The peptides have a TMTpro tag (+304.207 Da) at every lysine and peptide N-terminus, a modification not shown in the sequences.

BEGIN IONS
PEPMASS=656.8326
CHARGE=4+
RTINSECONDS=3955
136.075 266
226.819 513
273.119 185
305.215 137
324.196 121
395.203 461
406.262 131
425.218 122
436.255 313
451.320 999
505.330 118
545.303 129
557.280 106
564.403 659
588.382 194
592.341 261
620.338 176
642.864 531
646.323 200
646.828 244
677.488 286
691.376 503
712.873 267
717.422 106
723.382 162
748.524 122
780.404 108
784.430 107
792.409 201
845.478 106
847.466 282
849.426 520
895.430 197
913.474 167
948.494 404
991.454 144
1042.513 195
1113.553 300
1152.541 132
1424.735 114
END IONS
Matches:
1. TWMGDEANMPQTLQEHK | 99%
Calculated monoisotopic mass: 2623.3020 Da | Matched intensity: 30% | Bond coverage: 10 of 16 | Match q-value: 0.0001 | Precursor neutral mass: 2623.301 Da
Assigned peaks:
* 305.215 = whole tag
* 406.262 = b1+
* 451.320 = y1+
* 588.382 = y2+
* 592.341 = b2+
* 642.864 = y8++
* 717.422 = y3+
* 723.382 = b3+
* 780.404 = b4+
* 792.409 = y11-NH3++
* 845.478 = y4+
* 895.430 = b5+

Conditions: Digestion protease: trypsin. Measured on Orbitrap Fusion Lumos.